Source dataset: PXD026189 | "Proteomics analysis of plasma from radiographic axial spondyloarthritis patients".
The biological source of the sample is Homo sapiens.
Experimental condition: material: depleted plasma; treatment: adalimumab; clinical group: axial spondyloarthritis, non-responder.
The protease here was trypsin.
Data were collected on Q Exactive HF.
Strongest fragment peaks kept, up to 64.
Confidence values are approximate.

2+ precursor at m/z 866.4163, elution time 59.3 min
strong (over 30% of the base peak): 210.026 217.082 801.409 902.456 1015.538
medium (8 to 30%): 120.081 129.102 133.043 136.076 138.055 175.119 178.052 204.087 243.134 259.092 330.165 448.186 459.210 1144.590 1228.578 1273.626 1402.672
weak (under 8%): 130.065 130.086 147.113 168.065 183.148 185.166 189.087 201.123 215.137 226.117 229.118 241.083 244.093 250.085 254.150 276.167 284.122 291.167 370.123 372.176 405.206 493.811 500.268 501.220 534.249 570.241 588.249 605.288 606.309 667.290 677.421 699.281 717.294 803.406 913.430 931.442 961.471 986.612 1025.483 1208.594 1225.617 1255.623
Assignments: 175.119 = y_1 +R, 276.167 = y_2 +T, 405.206 = y_3 +E, 534.249 = y_4 +E, 605.288 = y_5 +A, 801.409 = y_7 +PV, 902.456 = y_8 +T, 1015.538 = y_9 +L, 1144.590 = y_10 +Q[Deamidated], 1273.626 = y_11 +E, 1402.672 = y_12 +E, 217.082 = b_2 +SE, 330.165 = b_3 +L, 459.210 = b_4 +E, 588.249 = b_5 +E, 717.294 = b_6 +Q[Deamidated], 1255.623 = y_11-H2O, 570.241 = b_5-H2O, 699.281 = b_6-H2O, 913.430 = b_8-H2O, 189.087 = a_2, 215.137 = int(LT), 241.083 = int(EE-H2O), 243.134 = int(EL), 259.092 = int(EE), 372.176 = int(ELE), 501.220 = int(ELEE)
Putative peptide: SELEEQ[Deamidated]LTPVAEETR, 99%
Modifications: deamidation on Q6; Monoisotopic mass: 1730.8210 Da; Precursor error: -1.7 ppm; Share of listed intensity explained: 61%; Protein: Apolipoprotein E (APOE, P02649); Residues: 94-108; Measured neutral mass: 1730.818 Da; Order not fixed by the main ion series: S1-E2, P9-V10